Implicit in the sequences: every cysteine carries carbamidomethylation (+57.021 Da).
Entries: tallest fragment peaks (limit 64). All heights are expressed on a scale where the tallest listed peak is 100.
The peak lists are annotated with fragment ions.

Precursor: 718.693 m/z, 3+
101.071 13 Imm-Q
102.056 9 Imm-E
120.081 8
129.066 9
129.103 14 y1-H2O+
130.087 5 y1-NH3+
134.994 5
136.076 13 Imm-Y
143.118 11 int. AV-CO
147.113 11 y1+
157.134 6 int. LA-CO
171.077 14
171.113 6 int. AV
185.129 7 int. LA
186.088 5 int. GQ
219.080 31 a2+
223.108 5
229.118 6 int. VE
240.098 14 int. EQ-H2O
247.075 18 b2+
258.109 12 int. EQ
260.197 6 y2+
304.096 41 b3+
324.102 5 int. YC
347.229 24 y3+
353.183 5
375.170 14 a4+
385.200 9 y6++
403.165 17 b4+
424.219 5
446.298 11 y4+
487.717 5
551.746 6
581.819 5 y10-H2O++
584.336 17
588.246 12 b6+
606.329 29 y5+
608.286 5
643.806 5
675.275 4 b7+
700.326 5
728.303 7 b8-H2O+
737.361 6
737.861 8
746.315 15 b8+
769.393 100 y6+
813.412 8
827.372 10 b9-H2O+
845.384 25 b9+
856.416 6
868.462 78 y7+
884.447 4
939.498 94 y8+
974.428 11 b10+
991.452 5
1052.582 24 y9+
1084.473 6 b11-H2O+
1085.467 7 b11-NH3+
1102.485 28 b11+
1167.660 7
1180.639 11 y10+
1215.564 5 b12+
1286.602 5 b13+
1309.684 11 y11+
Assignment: DMGVGQSAVEQLAVYCVSLK, 99%
Mods: only the fixed ones | Calculated monoisotopic mass: 2153.0497 Da | Intensity explained: 85% | Bonds covered: 17 of 19

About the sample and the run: The sample material stems from Homo sapiens. The digesting enzyme was trypsin. Method used for fragmentation: HCD.